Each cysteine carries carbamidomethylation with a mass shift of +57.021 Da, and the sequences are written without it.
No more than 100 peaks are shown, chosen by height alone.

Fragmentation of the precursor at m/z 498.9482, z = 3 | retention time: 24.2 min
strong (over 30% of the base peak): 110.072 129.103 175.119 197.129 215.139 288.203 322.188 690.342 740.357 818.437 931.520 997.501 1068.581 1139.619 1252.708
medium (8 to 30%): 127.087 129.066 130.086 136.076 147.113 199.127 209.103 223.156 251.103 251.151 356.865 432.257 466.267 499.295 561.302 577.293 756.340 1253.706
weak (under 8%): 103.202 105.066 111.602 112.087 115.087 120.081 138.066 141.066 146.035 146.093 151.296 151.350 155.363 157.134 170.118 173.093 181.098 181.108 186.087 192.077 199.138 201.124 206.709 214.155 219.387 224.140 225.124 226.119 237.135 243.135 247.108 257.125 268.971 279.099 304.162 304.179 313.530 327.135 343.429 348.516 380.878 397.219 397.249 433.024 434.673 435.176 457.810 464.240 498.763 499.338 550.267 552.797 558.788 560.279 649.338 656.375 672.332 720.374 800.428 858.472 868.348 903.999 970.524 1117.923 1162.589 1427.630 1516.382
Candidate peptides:
* EILAHLKEEKER (prob. 0.99)
PTMs: none; Theoretical neutral mass: 1493.8202 Da; Error: +1.7 ppm; Share of listed intensity explained: 53%; Cleavages seen: 10 of 11; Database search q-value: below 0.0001
What each peak is: 175.119 y1, 304.162 y2, 432.257 y3, 561.302 y4, 690.342 y5, 818.437 y6, 931.520 y7, 466.267 y7++, 1068.581 y8, 1139.619 y9, 1252.708 y10, 243.135 b2, 672.332 y5-H2O, 800.428 y6-H2O, 225.124 b2-H2O, 215.139 a2, 181.108 internal-AH-CO, 209.103 internal-AH, 223.156 internal-HL-CO, 251.151 internal-HL, 322.188 internal-LAH, 110.072 imm H, 112.087 imm R-NH3, 1253.706 y10 M+1

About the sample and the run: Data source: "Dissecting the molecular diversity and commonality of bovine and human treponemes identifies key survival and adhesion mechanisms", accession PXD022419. The sample: organism: Treponema phagedenis; material: cell pellet. Proteins were digested with trypsin. The peptides were measured on Q Exactive.